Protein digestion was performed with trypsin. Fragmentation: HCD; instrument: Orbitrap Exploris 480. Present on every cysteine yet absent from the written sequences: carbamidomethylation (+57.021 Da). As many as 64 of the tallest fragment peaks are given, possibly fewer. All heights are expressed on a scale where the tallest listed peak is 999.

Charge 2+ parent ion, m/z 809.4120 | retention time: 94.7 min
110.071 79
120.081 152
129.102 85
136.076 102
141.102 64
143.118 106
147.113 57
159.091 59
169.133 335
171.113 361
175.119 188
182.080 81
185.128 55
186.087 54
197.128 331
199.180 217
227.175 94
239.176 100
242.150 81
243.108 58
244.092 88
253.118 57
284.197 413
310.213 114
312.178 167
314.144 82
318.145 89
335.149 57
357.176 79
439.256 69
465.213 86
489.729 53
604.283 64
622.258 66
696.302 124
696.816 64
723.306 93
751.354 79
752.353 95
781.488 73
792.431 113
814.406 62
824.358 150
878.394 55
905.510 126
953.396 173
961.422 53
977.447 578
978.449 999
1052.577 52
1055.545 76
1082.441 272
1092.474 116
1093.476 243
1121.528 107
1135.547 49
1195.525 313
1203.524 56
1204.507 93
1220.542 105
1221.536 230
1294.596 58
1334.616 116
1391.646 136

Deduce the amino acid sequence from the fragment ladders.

At charge 2+, a precursor m/z of 809.4120 gives a neutral mass of 1616.809 Da.

y ladder, starting at 19.018 for water plus a proton, read from the C-terminus:
y1 175.119: +156.101 = R
y2 335.149: +160.030 = C(+57.02)
y(n) 622.258: +287.109 = a gap (could be T + W, in either order)
y(n) 723.306: +101.048 = T
y(n) 824.358: +101.052 = T
y(n) 953.396: +129.038 = E
y(n) 1082.441: +129.045 = E
y(n) 1195.525: +113.084 = L/I
y(n) 1294.596: +99.071 = V
y(n) 1391.646: +97.050 = P
Final y -> MH+: 226.17 = maybe L/I + L/I

The steps fix [226.17]PVLEETT[287.109]CR, where a mass stands for residues that they leave open. I and L are not distinguished.

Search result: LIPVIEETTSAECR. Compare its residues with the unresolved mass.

Gap 226.17 -> LI (226.168)
Gap 287.109 -> SAE (287.112)
The peptide's calculated mass is 1616.808 Da.

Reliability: 0.99
Peak labels: y1 (175.119), y2 (335.149), y5 (622.258), y6 (723.306), y7 (824.358), y8 (953.396), y9 (1082.441), y10 (1195.525), y11 (1294.596), y12 (1391.646), b2 (227.175), a2 (199.180), int IPV (310.213), int PVIE (439.256)